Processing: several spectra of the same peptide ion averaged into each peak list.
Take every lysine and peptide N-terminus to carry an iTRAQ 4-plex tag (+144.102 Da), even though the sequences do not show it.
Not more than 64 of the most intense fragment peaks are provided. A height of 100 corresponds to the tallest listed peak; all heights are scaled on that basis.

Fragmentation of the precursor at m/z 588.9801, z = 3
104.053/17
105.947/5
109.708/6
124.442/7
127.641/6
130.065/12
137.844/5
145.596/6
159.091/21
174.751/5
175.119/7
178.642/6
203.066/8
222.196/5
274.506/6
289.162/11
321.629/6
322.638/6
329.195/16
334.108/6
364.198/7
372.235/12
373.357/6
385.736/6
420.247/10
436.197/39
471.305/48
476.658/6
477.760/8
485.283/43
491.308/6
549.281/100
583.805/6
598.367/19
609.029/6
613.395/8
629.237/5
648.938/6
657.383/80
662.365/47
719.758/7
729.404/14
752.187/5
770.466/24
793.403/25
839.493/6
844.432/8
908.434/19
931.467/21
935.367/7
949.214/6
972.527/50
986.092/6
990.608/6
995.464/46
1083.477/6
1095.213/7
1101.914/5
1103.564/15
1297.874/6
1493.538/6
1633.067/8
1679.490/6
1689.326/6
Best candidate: NIVWISDMILM[Oxidation]NR (0.99)
Theoretical neutral mass: 1763.9184 Da
Bonds covered: 11 of 12
Order taken from the database: N1-I2
Marked peaks: 104.053 immonium M, 159.091 immonium W, 175.119 y1, 203.066 int SD, 289.162 y2, 334.108 int SDM, 372.235 b2, 436.197 y3, 471.305 b3, 485.283 y4-CH4SO, 549.281 y4, 598.367 y5-CH4SO, 657.383 b4, 662.365 y5, 729.404 y6-CH4SO, 770.466 b5, 793.403 y6, 839.493 b6-H2O, 844.432 y7-CH4SO, 908.434 y7, 931.467 y8-CH4SO, 972.527 b7, 995.464 y8, 1103.564 b8

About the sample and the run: The sample under study is from Plasmodium falciparum. The fragmentation method was HCD.